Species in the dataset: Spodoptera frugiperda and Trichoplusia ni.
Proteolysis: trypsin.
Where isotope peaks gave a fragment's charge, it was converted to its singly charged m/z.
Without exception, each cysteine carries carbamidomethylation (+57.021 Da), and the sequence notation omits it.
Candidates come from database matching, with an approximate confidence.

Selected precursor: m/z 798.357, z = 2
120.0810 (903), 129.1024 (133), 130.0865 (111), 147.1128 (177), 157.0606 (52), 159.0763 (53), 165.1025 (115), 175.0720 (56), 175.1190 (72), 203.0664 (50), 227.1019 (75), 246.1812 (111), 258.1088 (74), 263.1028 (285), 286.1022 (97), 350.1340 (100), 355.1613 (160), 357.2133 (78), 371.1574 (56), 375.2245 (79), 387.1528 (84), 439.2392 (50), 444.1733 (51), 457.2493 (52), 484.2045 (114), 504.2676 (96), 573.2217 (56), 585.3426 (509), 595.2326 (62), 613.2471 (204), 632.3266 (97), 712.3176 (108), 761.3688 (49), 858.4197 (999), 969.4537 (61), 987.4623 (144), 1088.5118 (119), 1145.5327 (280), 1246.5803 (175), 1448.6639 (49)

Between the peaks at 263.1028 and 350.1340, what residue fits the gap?
Between the peaks lies a gap of 87.0312, matching serine (S), for which the residue mass is 87.0320.

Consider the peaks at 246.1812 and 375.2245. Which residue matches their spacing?
The gap is 129.0433, which matches glutamate (E), residue mass 129.0426.

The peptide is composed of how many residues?
It contains 14 residues.

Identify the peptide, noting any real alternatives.
FN(+0.98)STGTEPEQEEVK
Chance of being right: 98%
Next best: n/a

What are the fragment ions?
120.0810 (immonium F); 129.1024 (y1-18); 130.0865 (y1-17); 147.1128 (y1); 159.0763 (int(TG)); 175.0720 (int(N(+0.98)S-28)); 203.0664 (int(N(+0.98)S)); 227.1019 (int(EP)); 246.1812 (y2); 258.1088 (int(EQ)); 263.1028 (b2); 350.1340 (b3); 355.1613 (int(PEQ)); 357.2133 (y3-18); 375.2245 (y3); 387.1528 (int(EQE)); 484.2045 (int(EPEQ)); 504.2676 (y4); 613.2471 (int(PEQEE)); 632.3266 (y5); 712.3176 (int(PEQEEV)); 761.3688 (y6); 858.4197 (y7); 969.4537 (y8-18); 987.4623 (y8); 1088.5118 (y9); 1145.5327 (y10); 1246.5803 (y11)

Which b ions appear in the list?
b2 and b3.

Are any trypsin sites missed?
None.

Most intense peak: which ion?
m/z 858.4197: y7, the last 7 residues (PEQEEVK), charge 1+.